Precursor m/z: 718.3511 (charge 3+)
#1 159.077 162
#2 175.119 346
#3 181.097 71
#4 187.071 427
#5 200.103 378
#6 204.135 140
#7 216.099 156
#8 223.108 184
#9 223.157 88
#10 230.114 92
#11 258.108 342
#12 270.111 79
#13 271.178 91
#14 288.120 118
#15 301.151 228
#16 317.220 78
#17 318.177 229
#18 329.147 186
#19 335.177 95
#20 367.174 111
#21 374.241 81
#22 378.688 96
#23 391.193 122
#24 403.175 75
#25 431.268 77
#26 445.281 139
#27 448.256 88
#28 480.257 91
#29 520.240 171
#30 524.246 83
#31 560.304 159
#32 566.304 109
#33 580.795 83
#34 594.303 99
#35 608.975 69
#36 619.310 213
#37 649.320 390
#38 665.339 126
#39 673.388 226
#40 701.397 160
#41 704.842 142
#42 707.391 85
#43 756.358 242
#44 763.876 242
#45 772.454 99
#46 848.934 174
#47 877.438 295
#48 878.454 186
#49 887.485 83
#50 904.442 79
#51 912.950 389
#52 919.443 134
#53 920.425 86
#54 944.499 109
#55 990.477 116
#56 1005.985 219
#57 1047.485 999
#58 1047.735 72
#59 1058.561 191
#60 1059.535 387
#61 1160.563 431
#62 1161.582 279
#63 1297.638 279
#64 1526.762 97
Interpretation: AAGEAGGITQHIGAYHVETDR (99%)
Modifications: none
Molecular formula: C91H141N29O32
Calculated monoisotopic mass: 2152.0297 Da
Error: +0.8 ppm
Matched intensity: 63%
Cleavages seen: 16 of 20
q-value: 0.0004
Organism: Cupriavidus metallidurans
Termini: one end was not made by the enzyme
Order not shown by the fragments: G7-I8, T9-Q10, T19-D20
Interpreted peaks: int GE-CO 159.077, y1 175.119, int GE 187.071, b3 200.103, int TQ 230.114, int AGE 258.108, y5-H2O²⁺ 301.151, b4 329.147, int TQH 367.174, y6²⁺ 378.688, y3 391.193, int ITQH 480.257, y4 520.240, y9²⁺ 524.246, y10²⁺ 580.795, y5 619.310, y11²⁺ 649.320, y12-NH3²⁺ 704.842, y6 756.358, y13²⁺ 763.876, y15²⁺ 848.934, y16²⁺ 877.438, y17-NH3²⁺ 904.442, y17²⁺ 912.950, y7 919.443, y8 990.477, y19²⁺ 1005.985, y9 1047.485, y10 1160.563, y11 1297.638, y13 1526.762

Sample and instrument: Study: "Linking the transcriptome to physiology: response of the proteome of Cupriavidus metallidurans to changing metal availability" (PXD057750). The biological material was derived from Cupriavidus metallidurans CH34. The sample: medium: Tris-buffered mineral salt medium with sodium gluconate. Protein digestion was performed with trypsin. Peptides were fragmented with HCD and the spectra were recorded on Orbitrap Exploris 480.